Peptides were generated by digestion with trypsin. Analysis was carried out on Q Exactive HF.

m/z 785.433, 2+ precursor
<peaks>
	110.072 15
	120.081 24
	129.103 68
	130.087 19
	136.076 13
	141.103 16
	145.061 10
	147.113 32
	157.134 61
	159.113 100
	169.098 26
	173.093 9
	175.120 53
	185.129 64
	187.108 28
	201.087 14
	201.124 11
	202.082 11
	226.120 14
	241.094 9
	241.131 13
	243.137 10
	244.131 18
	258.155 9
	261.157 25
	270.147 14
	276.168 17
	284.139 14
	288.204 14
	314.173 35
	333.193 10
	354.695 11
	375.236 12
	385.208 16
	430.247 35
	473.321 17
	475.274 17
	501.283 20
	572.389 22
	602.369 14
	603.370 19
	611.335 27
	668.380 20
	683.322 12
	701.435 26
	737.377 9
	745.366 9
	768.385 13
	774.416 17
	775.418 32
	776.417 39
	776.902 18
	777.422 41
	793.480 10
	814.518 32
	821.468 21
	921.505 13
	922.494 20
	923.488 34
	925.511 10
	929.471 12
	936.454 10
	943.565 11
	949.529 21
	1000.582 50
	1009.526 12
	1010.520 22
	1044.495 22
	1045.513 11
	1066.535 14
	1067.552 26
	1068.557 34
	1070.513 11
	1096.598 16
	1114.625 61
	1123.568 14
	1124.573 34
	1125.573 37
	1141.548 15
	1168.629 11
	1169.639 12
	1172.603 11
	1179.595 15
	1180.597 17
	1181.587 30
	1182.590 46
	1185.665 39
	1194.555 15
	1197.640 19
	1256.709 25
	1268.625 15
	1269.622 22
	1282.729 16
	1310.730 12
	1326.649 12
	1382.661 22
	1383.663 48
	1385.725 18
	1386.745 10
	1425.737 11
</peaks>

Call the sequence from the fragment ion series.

Precursor at m/z 785.433 and 2+, hence neutral mass 1568.851 Da.

y ladder, starting at 19.018 for water plus a proton, read from the C-terminus:
y1 175.120: +156.102 = R
y2 288.204: +113.084 = L/I
y3 473.321: +185.117 = K(+57.02)
y4 572.389: +99.068 = V
y5 701.435: +129.046 = E
y6 814.518: +113.083 = L/I
y7 943.565: +129.047 = E
y8 1000.582: +57.017 = G
y9 1114.625: +114.043 = N
y10 1185.665: +71.040 = A
y11 1256.709: +71.044 = A
Whole peptide (MH+) minus the last y ion: 313.15 = unidentified residues

The b series is read from the N-terminus and starts from a proton (1.007):
b2 185.129: +184.122 = possibly A + L/I (order not shown)
b3 314.173: +129.044 = E
b4 385.208: +71.035 = A

That gives [gap 184.122]EAANGELEVK[Carbamidomethyl]LR; these steps do not settle the rest. L stands for leucine or isoleucine, which have the same mass.

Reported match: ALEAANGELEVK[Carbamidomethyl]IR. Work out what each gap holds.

184.122 Da is AL, whose residues add up to 184.121.
Peptide mass: 1568.852 Da (calculated).

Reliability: strong
Peak identities:
| m/z | ion |
|---|---|
| 157.134 | a(2) |
| 175.120 | y(1) |
| 185.129 | b(2) |
| 288.204 | y(2) |
| 314.173 | b(3) |
| 385.208 | b(4) |
| 473.321 | y(3) |
| 572.389 | y(4) |
| 701.435 | y(5) |
| 814.518 | y(6) |
| 943.565 | y(7) |
| 1000.582 | y(8) |
| 1114.625 | y(9) |
| 1168.629 | y(10)-NH3 |
| 1169.639 | y(10)-NH3 iso1 |
| 1185.665 | y(10) |
| 1256.709 | y(11) |